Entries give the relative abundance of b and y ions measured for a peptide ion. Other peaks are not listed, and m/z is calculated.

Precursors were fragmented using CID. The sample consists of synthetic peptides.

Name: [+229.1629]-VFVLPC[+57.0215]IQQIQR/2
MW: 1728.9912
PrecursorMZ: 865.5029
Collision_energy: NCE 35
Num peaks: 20
329.239 180 b1
416.262 10 y3
476.307 290 b2
521.777 20 y8^2
544.320 20 y4
575.375 509 b3
627.853 20 y10^2
672.379 40 y5
688.460 609 b4
785.512 40 b5
945.493 50 y7
1042.546 999 y8
1058.627 40 b7
1155.630 360 y9
1186.686 30 b8
1254.699 180 y10
1314.744 30 b9
1401.767 380 y11
1427.828 20 b10
1555.887 30 b11

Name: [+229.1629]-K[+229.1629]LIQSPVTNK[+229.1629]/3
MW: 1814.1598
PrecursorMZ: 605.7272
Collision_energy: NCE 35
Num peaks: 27
294.218 130 b1^2
350.760 240 b2^2
376.276 120 y1
394.247 120 y5^2
407.302 430 b3^2
437.763 30 y6^2
471.331 899 b4^2
490.319 210 y2
501.793 80 y7^2
514.847 999 b5^2
563.373 60 b6^2
587.428 60 b1
591.366 579 y3
612.908 150 b7^2
663.431 140 b8^2
690.435 130 y4
700.512 50 b2
720.453 120 b9^2
787.488 559 y5
813.596 100 b3
874.520 280 y6
941.655 110 b4
1002.578 140 y7
1028.687 120 b5
1115.662 30 y8
1224.808 10 b7
1228.746 10 y9

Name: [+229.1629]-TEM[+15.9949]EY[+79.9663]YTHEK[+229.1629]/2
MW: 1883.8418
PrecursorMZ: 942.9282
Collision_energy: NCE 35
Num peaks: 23
331.218 170 b1
376.276 999 y1
453.748 90 y5^2
460.260 809 b2
505.318 669 y2
607.296 180 b3
639.784 70 y7^2
642.377 869 y3
690.773 80 b8^2
736.339 400 b4
743.425 579 y4
755.294 160 b9^2
777.823 200 y9^2
906.488 819 y5
979.368 180 b5
1142.432 280 b6
1149.518 430 y6
1243.479 150 b7
1278.561 190 y7
1380.538 370 b8
1425.596 290 y8
1509.581 509 b9
1554.639 20 y9

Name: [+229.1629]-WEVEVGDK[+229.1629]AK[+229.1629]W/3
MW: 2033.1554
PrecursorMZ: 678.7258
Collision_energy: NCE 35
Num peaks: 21
416.250 40 b1
495.829 999 y4^2
545.292 150 b2
553.342 30 y5^2
562.355 70 y2
581.853 70 y6^2
631.387 260 y7^2
633.392 50 y3
644.361 70 b3
695.908 70 y8^2
701.393 60 b8^2
736.911 50 b9^2
745.443 240 y9^2
773.403 170 b4
809.964 200 y10^2
872.472 80 b5
929.493 30 b6
990.650 30 y4
1044.520 360 b7
1105.677 10 y5
1162.698 30 y6

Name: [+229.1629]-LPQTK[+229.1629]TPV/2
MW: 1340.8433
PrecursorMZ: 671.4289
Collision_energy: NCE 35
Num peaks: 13
215.139 20 y2
316.187 40 y3
343.254 460 b1
500.305 130 y7^2
513.839 180 b5^2
564.363 669 b6^2
568.366 30 b3
612.889 60 b7^2
774.492 60 y5
902.551 20 y6
999.604 999 y7
1026.671 10 b5
1127.719 20 b6

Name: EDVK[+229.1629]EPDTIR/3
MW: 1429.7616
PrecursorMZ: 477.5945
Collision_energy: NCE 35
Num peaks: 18
175.119 20 y1
245.077 20 b2
288.203 20 y2
301.169 619 y5^2
344.145 20 b3
351.205 50 b4^2
389.251 60 y3
415.727 260 b5^2
464.253 30 b6^2
504.278 60 y4
544.319 200 y7^2
572.290 20 b8^2
593.853 70 y8^2
601.330 999 y5
628.832 20 b9^2
701.403 20 b4
730.373 90 y6
830.446 60 b5

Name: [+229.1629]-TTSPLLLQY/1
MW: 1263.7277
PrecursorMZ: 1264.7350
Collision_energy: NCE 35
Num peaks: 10
432.266 60 b2
519.298 230 b3
536.308 10 y4
616.350 10 b4
729.434 589 b5
746.445 120 y6
833.477 20 y7
842.518 979 b6
955.603 989 b7
1083.661 999 b8

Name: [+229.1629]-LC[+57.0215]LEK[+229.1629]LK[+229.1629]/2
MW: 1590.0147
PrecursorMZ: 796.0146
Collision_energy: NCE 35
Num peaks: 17
343.254 420 b1
376.276 739 y1
488.334 50 y4^2
489.360 509 y2
503.285 529 b2
544.876 160 y5^2
551.838 430 b5^2
608.380 539 b6^2
616.369 330 b3
624.891 490 y6^2
745.412 799 b4
846.618 949 y3
975.660 539 y4
1088.744 450 y5
1102.669 559 b5
1215.754 679 b6
1248.775 999 y6

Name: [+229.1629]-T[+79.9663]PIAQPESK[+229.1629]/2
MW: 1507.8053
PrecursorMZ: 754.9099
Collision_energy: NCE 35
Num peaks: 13
376.276 20 y1
411.184 470 b1
463.308 70 y2
549.821 40 y8^2
621.321 60 b3
689.403 310 y4
692.358 100 b4
817.462 80 y5
820.417 140 b5
888.499 110 y6
1001.583 10 y7
1046.512 30 b7
1098.636 999 y8

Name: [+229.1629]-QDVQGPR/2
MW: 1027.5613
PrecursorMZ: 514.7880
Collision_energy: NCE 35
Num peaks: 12
175.119 50 y1
272.172 30 y2
329.193 50 y3
358.229 90 b1
457.252 70 y4
473.256 969 b2
556.320 999 y5
572.324 160 b3
671.347 140 y6
700.383 260 b4
757.404 170 b5
854.457 50 b6

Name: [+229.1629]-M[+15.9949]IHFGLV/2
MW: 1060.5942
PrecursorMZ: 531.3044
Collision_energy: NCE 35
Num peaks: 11
231.170 30 y2
377.206 20 b1
387.712 160 b4^2
416.223 779 b5^2
435.260 100 y4
472.765 999 b6^2
490.290 80 b2
572.319 20 y5
627.349 340 b3
774.417 40 b4
831.438 30 b5

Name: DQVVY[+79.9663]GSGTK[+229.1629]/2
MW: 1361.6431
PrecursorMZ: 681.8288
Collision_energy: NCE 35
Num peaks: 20
244.093 450 b2
339.703 20 y5^2
343.161 689 b3
376.276 529 y1
442.230 410 b4
461.218 70 y6^2
477.323 250 y2
510.752 300 y7^2
534.345 509 y3
560.286 999 y8^2
621.377 350 y4
624.315 240 y9^2
678.398 130 y5
742.281 90 b6
829.313 130 b7
886.334 60 b8
921.428 619 y6
987.382 90 b9
1020.496 340 y7
1119.565 70 y8

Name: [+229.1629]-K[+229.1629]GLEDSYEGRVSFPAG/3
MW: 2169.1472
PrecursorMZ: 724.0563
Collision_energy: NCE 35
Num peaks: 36
244.129 110 y3
294.218 30 b1^2
322.728 50 b2^2
379.270 90 b3^2
391.198 30 y4
443.792 190 b4^2
460.235 40 y9^2
501.305 999 b5^2
544.821 290 b6^2
577.298 20 y6
585.283 30 y11^2
587.428 100 b1
626.353 220 b7^2
642.796 310 y12^2
644.450 40 b2
690.874 490 b8^2
707.318 20 y13^2
733.399 20 y7
757.534 20 b3
790.421 340 y8
792.370 20 y15^2
797.435 60 b10^2
846.970 90 b11^2
886.576 70 b4
890.486 240 b12^2
919.463 160 y9
964.020 659 b13^2
1001.603 90 b5
1082.526 80 y10
1088.635 30 b6
1169.559 480 y11
1251.698 10 b7
1284.585 90 y12
1380.741 20 b8
1413.628 30 y13
1583.734 30 y15

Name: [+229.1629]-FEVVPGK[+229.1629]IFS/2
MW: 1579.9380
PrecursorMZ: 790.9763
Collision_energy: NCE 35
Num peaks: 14
377.239 100 b1
506.281 350 b2
605.350 500 b3
608.379 380 b7^2
664.921 280 b8^2
704.418 719 b4
723.460 40 y4
738.455 480 b9^2
780.482 30 y5
858.492 10 b6
877.534 999 y6
976.603 240 y7
1075.671 160 y8
1204.714 100 y9